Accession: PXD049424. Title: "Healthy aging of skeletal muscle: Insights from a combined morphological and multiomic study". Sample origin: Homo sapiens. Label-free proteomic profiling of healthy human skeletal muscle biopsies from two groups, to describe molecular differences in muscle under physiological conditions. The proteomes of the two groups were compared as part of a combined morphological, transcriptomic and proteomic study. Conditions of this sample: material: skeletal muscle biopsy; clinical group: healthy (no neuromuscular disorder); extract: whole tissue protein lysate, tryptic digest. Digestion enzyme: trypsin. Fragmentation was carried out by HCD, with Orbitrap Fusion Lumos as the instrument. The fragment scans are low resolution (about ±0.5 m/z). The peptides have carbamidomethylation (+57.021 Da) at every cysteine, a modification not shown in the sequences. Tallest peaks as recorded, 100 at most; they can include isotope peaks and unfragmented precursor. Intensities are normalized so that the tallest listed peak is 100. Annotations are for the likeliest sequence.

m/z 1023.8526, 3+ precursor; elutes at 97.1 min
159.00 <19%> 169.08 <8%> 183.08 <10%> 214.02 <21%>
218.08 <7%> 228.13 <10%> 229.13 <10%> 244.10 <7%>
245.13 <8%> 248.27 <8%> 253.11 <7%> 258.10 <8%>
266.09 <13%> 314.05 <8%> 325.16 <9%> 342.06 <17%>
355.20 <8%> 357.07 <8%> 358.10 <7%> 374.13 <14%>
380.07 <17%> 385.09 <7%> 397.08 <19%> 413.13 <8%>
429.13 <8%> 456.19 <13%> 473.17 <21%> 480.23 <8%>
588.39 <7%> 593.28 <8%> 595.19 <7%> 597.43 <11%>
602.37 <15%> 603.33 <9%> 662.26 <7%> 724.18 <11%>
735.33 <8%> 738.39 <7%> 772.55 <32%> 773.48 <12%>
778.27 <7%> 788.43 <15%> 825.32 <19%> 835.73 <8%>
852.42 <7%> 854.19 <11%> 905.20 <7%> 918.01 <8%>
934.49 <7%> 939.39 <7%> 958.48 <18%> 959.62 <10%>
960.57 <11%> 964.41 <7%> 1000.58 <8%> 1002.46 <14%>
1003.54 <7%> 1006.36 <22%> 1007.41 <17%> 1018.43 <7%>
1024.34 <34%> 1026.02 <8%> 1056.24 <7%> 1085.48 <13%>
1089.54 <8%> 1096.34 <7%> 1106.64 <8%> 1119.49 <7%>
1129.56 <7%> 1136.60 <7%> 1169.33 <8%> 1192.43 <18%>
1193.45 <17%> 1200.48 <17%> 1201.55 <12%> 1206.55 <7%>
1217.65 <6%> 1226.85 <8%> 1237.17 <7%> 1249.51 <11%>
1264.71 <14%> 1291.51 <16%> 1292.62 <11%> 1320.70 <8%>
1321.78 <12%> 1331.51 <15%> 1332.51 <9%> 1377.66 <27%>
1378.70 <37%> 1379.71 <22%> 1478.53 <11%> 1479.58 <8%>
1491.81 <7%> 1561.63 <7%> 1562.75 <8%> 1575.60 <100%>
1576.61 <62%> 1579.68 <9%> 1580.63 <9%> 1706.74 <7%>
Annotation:
602.37,y6
772.55,y8 +GL
958.48,y9 +W
1206.55,y11 +TF
1320.70,y13 +GG
1377.66,y14 +G
939.39,y20^2+
229.13,b2 +VE
1006.36,b8
1192.43,b9 +W
1291.51,b10 +V
1579.68,b14
456.19,y4-18
852.42,y18-18^2+
1331.51,b11-17
1561.63,b14-18
159.00,imm. W
773.48,y8 13C
959.62,y9 13C
1007.41,b8 13C
1193.45,b9 13C
1292.62,b10 13C
1332.51,b11-17 13C
1580.63,b14 13C
Interpretation: VETEDRFEWVGGSSIGGGTFWGLGALLTK
How sure: very likely, 90%
Mods: none
Precursor error: +3.8 ppm
Explained intensity: 26%
Backbone bonds with an ion: 11 of 28
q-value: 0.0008
From protein: 4'-phosphopantetheine phosphatase (PANK4, Q9NVE7)
Organism: Homo sapiens
Measured neutral mass: 3068.536 Da
Order taken from the database: V1-E2, T3-E8, G11-S14, T19-F20, G22-L23, G24-K29